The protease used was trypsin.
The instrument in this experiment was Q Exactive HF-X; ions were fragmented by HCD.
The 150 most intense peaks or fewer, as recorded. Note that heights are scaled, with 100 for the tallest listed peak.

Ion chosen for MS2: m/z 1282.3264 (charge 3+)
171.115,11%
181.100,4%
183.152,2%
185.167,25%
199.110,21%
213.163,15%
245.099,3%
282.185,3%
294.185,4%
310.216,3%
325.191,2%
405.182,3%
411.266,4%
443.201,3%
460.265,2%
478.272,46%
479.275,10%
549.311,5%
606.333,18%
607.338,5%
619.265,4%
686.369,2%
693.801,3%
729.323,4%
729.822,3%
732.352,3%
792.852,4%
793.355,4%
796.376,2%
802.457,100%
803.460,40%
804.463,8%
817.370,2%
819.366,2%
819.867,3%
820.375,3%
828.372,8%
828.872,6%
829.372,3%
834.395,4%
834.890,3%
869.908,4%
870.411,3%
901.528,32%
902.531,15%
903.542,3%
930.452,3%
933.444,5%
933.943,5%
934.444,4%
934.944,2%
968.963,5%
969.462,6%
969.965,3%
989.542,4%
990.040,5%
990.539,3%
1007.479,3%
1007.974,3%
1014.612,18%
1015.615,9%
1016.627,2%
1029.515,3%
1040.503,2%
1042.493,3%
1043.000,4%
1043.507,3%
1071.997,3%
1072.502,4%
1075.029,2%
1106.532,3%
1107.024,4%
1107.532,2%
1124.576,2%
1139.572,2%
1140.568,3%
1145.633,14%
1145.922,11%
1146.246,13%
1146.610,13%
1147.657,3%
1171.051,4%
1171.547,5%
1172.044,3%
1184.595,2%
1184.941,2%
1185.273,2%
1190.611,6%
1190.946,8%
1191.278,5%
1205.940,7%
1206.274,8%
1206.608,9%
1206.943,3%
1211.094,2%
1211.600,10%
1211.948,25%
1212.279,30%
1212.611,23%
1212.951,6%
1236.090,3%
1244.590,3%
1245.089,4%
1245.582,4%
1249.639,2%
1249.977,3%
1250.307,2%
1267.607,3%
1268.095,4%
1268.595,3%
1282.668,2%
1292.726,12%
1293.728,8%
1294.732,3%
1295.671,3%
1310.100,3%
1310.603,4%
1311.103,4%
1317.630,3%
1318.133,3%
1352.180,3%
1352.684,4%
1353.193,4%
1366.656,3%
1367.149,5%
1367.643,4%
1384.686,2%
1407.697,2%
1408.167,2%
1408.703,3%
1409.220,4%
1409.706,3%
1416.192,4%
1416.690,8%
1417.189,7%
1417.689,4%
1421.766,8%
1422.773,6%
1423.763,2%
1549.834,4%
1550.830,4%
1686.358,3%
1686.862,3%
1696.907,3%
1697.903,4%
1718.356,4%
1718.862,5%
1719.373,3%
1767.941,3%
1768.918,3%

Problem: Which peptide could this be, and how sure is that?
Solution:
#1 VLPTPM[Oxidation]M[Oxidation]NIINGGSHSDAPIAFQEFMIVPVGAPSFK, 0.99

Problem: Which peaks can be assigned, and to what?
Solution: 294.185 [y2], 478.272 [y4], 549.311 [y5], 606.333 [y6], 802.457 [y8], 901.528 [y9], 1014.612 [y10], 1292.726 [y12], 1421.766 [y13], 1549.834 [y14], 1696.907 [y15], 1767.941 [y16], 989.542 [y18++], 1352.180 [y26++], 1211.600 [y34+++], 213.163 [b2], 310.216 [b3], 411.266 [b4], 1029.515 [b9], 1075.029 [b21++], 1416.192 [b26++], 460.265 [y4-H2O], 1295.671 [b12-H2O], 1139.572 [b22-H2O++], 185.167 [a2], 171.115 [internal-PT-CO], 181.100 [internal-PT-H2O], 199.110 [internal-PT], 245.099 [internal-PM[Oxidation]], 282.185 [internal-API], 325.191 [internal-PVGA], 405.182 [internal-FQE], 443.201 [internal-PTPM[Oxidation]], 619.265 [internal-PM[Oxidation]M[Oxidation]NI], 732.352 [internal-PM[Oxidation]M[Oxidation]NII], 479.275 [y4 13C], 607.338 [y6 13C], 803.460 [y8 13C], 804.463 [y8 13C2], 902.531 [y9 13C], 903.542 [y9 13C2], 990.040 [y18++ 13C], 990.539 [y18++ 13C2], 1015.615 [y10 13C], 1016.627 [y10 13C2], 1293.728 [y12 13C], 1294.732 [y12 13C2], 1352.684 [y26++ 13C], 1353.193 [y26++ 13C2], 1416.690 [b26++ 13C], 1417.189 [b26++ 13C2], 1417.689 [b26++ 13C3], 1422.773 [y13 13C], 1550.830 [y14 13C], 1697.903 [y15 13C]